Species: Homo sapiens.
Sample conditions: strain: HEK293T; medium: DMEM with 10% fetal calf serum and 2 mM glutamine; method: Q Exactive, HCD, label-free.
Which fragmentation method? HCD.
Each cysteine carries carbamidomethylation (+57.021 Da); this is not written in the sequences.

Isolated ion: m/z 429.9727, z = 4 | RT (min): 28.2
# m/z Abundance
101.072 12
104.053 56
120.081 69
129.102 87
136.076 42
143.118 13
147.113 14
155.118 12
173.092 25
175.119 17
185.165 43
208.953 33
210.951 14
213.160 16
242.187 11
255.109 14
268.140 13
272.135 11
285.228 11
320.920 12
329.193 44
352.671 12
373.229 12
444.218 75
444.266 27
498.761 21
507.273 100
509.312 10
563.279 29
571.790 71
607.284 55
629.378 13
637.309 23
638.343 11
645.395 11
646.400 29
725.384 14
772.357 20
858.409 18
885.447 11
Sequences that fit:
1) KLMAMQRPGPYDRPG	near certain
Explained intensity: 57%; Bonds covered: 10 of 14
Fragment annotation: immonium Q 101.072, immonium M 104.053, immonium Y 136.076, y(2) 173.092, b(2) 242.187, int(DR) 272.135, y(3) 329.193, y(6)^2 352.671, b(3) 373.229, y(4) 444.218, b(4) 444.266, b(9)-NH3^2 498.761, b(9)^2 507.273, y(10)-NH3^2 563.279, y(10)^2 571.790, y(5) 607.284, y(11)^2 637.309, y(8) 858.409